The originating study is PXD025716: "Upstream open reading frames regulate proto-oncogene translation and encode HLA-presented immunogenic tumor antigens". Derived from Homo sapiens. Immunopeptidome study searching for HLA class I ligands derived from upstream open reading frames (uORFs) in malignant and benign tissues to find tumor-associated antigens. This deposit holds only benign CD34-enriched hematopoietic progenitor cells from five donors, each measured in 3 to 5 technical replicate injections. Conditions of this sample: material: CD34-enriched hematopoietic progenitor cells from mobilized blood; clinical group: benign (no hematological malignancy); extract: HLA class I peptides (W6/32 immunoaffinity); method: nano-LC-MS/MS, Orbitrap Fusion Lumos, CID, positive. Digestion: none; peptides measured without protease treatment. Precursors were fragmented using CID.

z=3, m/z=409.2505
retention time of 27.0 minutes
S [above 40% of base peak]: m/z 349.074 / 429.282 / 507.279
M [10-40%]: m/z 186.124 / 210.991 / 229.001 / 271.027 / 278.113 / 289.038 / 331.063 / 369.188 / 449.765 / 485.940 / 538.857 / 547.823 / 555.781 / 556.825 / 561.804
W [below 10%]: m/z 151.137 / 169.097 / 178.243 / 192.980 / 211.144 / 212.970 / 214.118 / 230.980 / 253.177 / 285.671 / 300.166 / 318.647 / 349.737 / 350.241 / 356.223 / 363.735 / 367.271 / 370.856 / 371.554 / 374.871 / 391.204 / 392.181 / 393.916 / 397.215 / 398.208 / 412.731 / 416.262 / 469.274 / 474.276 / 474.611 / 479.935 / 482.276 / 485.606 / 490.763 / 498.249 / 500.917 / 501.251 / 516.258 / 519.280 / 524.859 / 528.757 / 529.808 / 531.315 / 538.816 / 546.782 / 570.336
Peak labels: {"y6-H2O(2+)": 363.735, "b3": 369.188, "y7(2+)": 429.282, "b4": 482.276, "b9-H2O(2+)": 538.816, "b9(2+)": 547.823}
Candidate: RPDLKRQSLL - probable
Modifications: none
Calculated monoisotopic mass: 1224.7303 Da
Mass error: -0.5 ppm
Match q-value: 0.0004
Residues the ladder does not order: R1-D3, K5-L9